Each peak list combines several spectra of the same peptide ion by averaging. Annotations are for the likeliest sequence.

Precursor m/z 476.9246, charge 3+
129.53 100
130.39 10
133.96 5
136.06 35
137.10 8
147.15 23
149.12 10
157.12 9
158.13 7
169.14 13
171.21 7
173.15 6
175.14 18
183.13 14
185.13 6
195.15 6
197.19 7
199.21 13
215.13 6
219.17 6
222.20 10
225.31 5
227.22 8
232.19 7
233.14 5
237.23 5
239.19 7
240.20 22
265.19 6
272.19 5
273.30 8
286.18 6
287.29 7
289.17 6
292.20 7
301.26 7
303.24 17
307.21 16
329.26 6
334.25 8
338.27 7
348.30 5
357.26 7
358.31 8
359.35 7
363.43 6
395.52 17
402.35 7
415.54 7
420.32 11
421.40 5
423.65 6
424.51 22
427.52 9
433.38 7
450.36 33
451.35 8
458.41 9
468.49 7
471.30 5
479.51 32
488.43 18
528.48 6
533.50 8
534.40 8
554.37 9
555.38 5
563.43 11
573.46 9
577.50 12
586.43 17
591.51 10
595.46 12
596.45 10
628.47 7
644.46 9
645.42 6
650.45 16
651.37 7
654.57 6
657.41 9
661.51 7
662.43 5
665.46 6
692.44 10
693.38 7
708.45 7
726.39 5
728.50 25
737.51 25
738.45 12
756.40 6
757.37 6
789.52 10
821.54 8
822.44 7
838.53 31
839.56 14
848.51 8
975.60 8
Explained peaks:
ion	m/z
b2++	129.53
y4	450.36
y9-H2O++	479.51
y8	838.53
y7	737.51
b2-H2O	240.20
y9++	488.43
y1	175.14
y3	303.24
y11++	586.43
y6 or y12++	650.45
y8 iso1	839.56
y7 iso1	738.45
y11-H2O++	577.50
y5	563.43
b6	692.44
b5-H2O	573.46
y4 iso1	451.35
y8-NH3	821.54
y9	975.60
b8-H2O	848.51
y2	232.19
First choice: EKPVHTSSLFAGR (prob. 0.99)
Mods: none | Monoisotopic mass: 1427.7521 Da | Order taken from the database: E1-K2, P3-V4

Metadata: Source organism: Zea mays. The peptide ions were fragmented by HCD. Fragment masses are of low resolution, good to about 0.5 m/z.